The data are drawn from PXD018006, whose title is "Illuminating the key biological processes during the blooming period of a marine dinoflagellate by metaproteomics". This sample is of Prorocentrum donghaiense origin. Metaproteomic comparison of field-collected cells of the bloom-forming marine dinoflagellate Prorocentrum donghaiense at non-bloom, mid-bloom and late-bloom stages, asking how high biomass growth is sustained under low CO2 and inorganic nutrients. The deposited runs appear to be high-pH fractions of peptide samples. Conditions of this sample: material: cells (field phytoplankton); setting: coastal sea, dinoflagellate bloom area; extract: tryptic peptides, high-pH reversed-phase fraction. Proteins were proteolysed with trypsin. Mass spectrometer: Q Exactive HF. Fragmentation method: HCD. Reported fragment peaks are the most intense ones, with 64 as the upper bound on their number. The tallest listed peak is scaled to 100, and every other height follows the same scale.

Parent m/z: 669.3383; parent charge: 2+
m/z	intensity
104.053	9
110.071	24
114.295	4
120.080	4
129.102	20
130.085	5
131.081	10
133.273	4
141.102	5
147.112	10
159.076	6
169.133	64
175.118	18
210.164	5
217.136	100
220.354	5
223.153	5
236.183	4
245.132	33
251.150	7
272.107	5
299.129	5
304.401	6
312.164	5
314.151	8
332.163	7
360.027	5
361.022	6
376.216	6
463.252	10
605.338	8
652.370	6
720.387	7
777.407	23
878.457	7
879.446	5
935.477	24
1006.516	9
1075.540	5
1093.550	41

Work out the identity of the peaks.
147.112: y1; 376.216: y4; 463.252: y5; 720.387: y8; 777.407: y9; 878.457: y10; 935.477: y11; 1006.516: y12; 1093.550: y13; 245.132: b2; 332.163: b3; 129.102: y1-H2O; 130.085: y1-NH3; 1075.540: y13-H2O; 314.151: b3-H2O; 217.136: a2; 131.081: internal-SA-CO; 159.076: internal-SA; 104.053: imm(M)

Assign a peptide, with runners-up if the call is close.
IMSAGTGGTVSGTAK
P(correct): 99%

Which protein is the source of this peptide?
Tryptophan synthase beta chain-like PALP domain-containing protein (PCOR1329_LOCUS29382, A0ABN9SG27, Prorocentrum cordatum), residues 257 to 271; number of other genes with the same peptide: 1.

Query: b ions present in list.
b2 and b3.

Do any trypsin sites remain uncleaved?
Zero.